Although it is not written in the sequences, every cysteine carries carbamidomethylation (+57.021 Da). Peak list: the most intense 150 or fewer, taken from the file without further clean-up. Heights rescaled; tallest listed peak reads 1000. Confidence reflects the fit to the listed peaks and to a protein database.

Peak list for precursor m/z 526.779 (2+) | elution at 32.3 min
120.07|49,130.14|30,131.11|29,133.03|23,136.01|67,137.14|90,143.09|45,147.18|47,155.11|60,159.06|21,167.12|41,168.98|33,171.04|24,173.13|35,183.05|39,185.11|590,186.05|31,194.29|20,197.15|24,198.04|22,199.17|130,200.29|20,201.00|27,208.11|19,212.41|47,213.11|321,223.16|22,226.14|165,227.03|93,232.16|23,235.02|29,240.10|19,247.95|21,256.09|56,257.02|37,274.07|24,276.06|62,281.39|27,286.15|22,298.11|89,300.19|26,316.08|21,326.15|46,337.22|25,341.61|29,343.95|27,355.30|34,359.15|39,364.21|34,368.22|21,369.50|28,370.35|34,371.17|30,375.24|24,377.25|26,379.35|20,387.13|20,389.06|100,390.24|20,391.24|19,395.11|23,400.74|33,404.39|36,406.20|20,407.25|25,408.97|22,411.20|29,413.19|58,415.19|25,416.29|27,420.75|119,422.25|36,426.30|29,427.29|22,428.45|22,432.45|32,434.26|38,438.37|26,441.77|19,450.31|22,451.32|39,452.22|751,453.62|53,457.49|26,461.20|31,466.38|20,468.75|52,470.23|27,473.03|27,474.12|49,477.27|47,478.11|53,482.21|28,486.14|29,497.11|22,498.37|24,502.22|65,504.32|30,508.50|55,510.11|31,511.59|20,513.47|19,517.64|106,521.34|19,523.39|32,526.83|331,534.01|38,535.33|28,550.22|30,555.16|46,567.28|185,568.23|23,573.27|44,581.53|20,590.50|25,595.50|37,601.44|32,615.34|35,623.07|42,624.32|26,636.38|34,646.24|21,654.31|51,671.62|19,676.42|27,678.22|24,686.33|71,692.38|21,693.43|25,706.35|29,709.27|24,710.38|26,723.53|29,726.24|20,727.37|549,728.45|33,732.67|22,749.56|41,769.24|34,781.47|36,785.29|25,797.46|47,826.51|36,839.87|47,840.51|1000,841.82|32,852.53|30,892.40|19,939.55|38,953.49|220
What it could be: {"VLLCDPEAK[Label:13C(6)15N(2)]": "99%"}
Elemental formula: C39[13C]6H77N9[15N]2O15S | Share of listed intensity explained: 49% | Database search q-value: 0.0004 | Organism: Homo sapiens | Measured neutral mass: 1051.543 Da
Assignments: y1-H2O (137.14), y1 (155.11), a2 (185.11), y2-H2O (208.11), b2 (213.11), y2 (226.14), a3 (298.11), b3 (326.15), y7 2+ (420.75), y4-H2O (434.26), y4 (452.22), parent-H2O 2+ (517.64), y5 (567.28), y5 13C (568.23), y6-H2O (709.27), y6 (727.37), y6 13C (728.45), y7 (840.51), y8 (953.49)

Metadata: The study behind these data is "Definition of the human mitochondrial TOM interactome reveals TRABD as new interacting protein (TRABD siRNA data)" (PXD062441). The material is from Homo sapiens. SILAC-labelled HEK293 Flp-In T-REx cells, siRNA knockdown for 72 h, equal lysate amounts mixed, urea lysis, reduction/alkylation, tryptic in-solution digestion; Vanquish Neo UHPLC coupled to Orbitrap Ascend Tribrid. Proteolytic enzyme: trypsin. Instrument: Orbitrap Ascend; fragmentation: HCD. The fragment scans are low resolution (about ±0.5 m/z).